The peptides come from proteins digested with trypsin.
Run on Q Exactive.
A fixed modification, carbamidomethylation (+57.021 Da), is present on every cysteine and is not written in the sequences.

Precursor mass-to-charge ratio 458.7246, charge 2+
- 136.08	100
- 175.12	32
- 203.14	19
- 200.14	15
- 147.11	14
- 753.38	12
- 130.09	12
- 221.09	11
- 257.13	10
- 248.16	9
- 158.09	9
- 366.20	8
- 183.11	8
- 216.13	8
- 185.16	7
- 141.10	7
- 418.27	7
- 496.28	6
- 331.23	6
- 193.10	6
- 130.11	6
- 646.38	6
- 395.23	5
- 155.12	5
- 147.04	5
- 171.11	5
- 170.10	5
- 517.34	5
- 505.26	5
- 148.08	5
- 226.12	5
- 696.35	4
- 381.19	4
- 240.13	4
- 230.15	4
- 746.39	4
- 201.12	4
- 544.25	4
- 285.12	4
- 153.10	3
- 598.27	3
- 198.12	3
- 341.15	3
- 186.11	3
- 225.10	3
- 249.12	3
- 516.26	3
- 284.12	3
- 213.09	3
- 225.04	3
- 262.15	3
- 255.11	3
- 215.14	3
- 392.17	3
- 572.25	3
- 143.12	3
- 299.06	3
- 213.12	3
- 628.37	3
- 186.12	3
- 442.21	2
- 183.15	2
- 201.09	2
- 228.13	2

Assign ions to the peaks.
130.09 → y(1)-NH3
136.08 → immonium Y
147.11 → y(1)
193.10 → a(2)
221.09 → b(2)
230.15 → y(2)-H2O
248.16 → y(2)
395.23 → y(3)
496.28 → y(4)
696.35 → y(6)
753.38 → y(7)

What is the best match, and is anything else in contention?
YGAETFTK (very strong, 99%)

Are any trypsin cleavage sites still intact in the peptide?
The peptide contains none.